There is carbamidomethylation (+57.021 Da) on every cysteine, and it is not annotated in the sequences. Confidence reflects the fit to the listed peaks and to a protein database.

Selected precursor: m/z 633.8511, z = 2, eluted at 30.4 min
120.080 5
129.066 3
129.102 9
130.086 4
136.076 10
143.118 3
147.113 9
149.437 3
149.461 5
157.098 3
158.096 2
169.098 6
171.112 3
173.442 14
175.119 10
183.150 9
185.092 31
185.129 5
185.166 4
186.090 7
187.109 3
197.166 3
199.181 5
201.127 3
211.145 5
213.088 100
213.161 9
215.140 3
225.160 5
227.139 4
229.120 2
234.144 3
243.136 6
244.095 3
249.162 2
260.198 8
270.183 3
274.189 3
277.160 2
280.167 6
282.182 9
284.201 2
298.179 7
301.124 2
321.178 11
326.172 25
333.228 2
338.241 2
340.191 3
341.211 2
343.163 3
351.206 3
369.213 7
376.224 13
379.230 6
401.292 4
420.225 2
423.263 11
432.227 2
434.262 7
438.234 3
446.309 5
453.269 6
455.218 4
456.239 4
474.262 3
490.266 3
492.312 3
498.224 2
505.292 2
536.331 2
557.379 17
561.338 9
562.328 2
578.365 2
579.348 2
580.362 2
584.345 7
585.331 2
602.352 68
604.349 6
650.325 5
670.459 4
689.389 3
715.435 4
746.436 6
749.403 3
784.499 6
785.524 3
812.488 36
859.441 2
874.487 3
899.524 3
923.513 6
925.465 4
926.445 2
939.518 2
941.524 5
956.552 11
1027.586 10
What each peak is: y1 +K (147.113), y2 +S (234.144), y3 +S (321.178), y4 +L (434.262), y6 +PA (602.352), y7 +I (715.435), y8 +P (812.488), y9 +E (941.524), y11 2+ +DI (585.331), b2 +(+26.02)-AD (213.088), b3 +I (326.172), b4 +E (455.218), y1-H2O (129.102), y1-NH3 (130.086), y6-H2O (584.345), y9-H2O (923.513), a2 (185.092), a3 (298.179), PA internal (169.098), PI-CO internal (183.150), AL internal (185.129), PI internal (211.145), IE-CO internal (215.140), DI internal (229.120), IE internal (243.136), IPA internal (282.182), PALS internal (369.213), IEPI internal (453.269), PIPALS internal (579.348)
Peptide candidates:
- (+26.02)-ADIEPIPALSSK, probable
Calculated monoisotopic mass: 1265.6867 Da
Share of listed intensity explained: 55%
Backbone bonds with an ion: 10 of 11
Protein: Histidine ammonia-lyase 1 (hutH1, Q8RFC2)
Location: 183-194
Taxon: Fusobacterium nucleatum
Precursor neutral mass: 1265.688 Da
Order not shown by the fragments: P7-A8

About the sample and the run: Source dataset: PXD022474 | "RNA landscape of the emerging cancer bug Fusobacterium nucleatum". The specimen is from Fusobacterium nucleatum subsp. nucleatum ATCC 23726. The sample: strain: ATCC 23726. Cleaved with trypsin. Run on Orbitrap Fusion, fragmented with HCD.